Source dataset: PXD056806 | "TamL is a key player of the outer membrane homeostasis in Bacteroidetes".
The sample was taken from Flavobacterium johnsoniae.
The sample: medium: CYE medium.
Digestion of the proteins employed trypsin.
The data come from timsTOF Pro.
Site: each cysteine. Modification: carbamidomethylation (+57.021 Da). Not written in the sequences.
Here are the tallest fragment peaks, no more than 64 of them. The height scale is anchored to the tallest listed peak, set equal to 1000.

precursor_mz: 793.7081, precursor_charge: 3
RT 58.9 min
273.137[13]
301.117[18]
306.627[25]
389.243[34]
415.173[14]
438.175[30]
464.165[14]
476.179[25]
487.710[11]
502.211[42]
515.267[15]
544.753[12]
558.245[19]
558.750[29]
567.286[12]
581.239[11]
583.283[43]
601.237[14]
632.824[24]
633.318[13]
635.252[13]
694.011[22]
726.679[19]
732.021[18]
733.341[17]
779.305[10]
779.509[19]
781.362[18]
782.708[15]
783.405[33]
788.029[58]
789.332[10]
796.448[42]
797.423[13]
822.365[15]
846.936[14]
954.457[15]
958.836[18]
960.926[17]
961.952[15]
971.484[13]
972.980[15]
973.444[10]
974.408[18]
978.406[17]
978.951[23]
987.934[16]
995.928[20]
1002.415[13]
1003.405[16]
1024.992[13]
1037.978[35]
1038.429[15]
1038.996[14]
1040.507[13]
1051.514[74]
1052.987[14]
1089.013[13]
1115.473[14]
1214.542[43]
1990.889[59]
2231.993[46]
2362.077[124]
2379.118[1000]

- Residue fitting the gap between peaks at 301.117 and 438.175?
  Gap of 137.058 observed, consistent with residue mass 137.059 for histidine (H).

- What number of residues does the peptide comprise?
  Its length is 19 residues.

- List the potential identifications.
  GENHYSQWIVNHYQYAIEK 0.99

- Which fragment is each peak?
  b3 = 301.117, y3 = 389.243, internal-NHY = 415.173, b4 = 438.175, b9²⁺ = 558.245, y9²⁺ = 583.283, b5 = 601.237, y10²⁺ = 632.824, b12²⁺ = 733.341, prec-NH3³⁺ = 788.029, y15²⁺ = 971.484, a8 = 974.408, b16²⁺ = 995.928, b8 = 1002.415, y8 = 1051.514, b9 = 1115.473, b10 = 1214.542, b16 = 1990.889, prec = 2379.118

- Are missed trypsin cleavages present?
  Zero missed sites.

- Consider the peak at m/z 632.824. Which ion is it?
  Peak at m/z 632.824, assigned y10²⁺: the last 10 residues (VNHYQYAIEK), charge 2+.

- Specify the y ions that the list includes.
  y3, y8, y9, y10 and y15.

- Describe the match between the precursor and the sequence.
  The computed m/z is 793.7099; the error is therefore -2.3 ppm.